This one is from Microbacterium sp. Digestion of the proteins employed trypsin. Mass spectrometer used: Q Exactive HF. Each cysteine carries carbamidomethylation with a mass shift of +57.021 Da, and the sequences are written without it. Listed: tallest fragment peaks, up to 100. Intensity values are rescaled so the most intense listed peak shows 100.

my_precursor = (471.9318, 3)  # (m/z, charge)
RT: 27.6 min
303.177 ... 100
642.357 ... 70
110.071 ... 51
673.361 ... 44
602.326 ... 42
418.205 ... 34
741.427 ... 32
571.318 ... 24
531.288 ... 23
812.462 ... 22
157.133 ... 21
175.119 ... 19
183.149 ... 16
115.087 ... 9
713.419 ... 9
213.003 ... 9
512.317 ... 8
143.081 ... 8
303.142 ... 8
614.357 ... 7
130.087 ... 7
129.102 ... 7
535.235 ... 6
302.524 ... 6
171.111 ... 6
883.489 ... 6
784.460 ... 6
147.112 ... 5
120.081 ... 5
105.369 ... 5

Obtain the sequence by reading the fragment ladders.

Given a precursor m/z of 471.9318 and a charge of 3+, the neutral mass equals 1412.774 Da.

y ions in order from the C-terminus, measured from water plus a proton (19.018):
y1 175.119: +156.101 = R
y2 303.177: +128.058 = Q
y3 418.205: +115.028 = D
y4 531.288: +113.083 = L/I
y5 602.326: +71.038 = A
y6 673.361: +71.035 = A
End of the y ladder to MH+: 740.42 = a gap, left open

b series read N-terminus first; origin at a proton (1.007):
b(n) 571.318: +570.311 = a gap, left open
b(n) 642.357: +71.039 = A
b(n) 741.427: +99.070 = V
b(n) 812.462: +71.035 = A

Partial sequence: <gap 570.311>AVAALDQR. I and L are not distinguished.

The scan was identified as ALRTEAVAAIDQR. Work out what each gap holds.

570.311 Da is ALRTE, whose residues add up to 570.313.
Total: 1412.774 Da calculated, 1412.774 Da from the precursor.

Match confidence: very strong, 99%
Labelled peaks:
| m/z | ion |
|---|---|
| 303.177 | y2 |
| 642.357 | b6 |
| 673.361 | y6 |
| 602.326 | y5 |
| 418.205 | y3 |
| 741.427 | b7 |
| 571.318 | b5 |
| 531.288 | y4 |
| 812.462 | b8 |
| 157.133 | a2 |
| 175.119 | y1 |
| 115.087 | internal-AA-CO |
| 143.081 | internal-AA |
| 614.357 | a6 |
| 171.111 | internal-AV |